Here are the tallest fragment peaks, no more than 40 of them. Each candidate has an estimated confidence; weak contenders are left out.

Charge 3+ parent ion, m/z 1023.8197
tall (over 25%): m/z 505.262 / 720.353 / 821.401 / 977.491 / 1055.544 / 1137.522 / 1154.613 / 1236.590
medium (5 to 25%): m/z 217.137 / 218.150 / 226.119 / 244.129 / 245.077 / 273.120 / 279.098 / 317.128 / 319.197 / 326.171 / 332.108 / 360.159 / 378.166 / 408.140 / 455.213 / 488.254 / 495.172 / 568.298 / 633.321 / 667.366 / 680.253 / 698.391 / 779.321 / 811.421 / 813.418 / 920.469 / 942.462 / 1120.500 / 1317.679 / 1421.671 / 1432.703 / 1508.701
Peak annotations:
mz,ion
217.137,a2
218.150,y2
244.129,y5-H2O^2+
245.077,int DE
273.120,int SGQ
279.098,int YD
317.128,int VC[Carbamidomethyl]G
319.197,y3
326.171,int PID
332.108,int DES
360.159,b3
378.166,int VYD
408.140,int YDE
455.213,int PIDE
488.254,b4
495.172,int YDES
505.262,y5
568.298,int PIDEI
633.321,y6
667.366,int PIDEIV
698.391,b6
720.353,y7
813.418,b7
821.401,y8
920.469,y9
942.462,b8
977.491,y10
1055.544,b9
1120.500,y11-NH3
1137.522,y11
1154.613,b10
1236.590,y12
1317.679,b11
1421.671,y14
1432.703,b12
1508.701,y15
Match: MLDKPIDEIVYDESGQVC[Carbamidomethyl]GVTSQGETAK
Certainty: 99%
Also possible: n/a
Calculated mass: 3068.4318 Da
Mass error: +1.8 ppm
Peptide ends: one end was not made by the enzyme
Order taken from the database: M1-D3, P5-I6, G15-Q16, G24-E25, A27-K28

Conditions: Peptides were produced with trypsin as the protease. Measured on Q Exactive.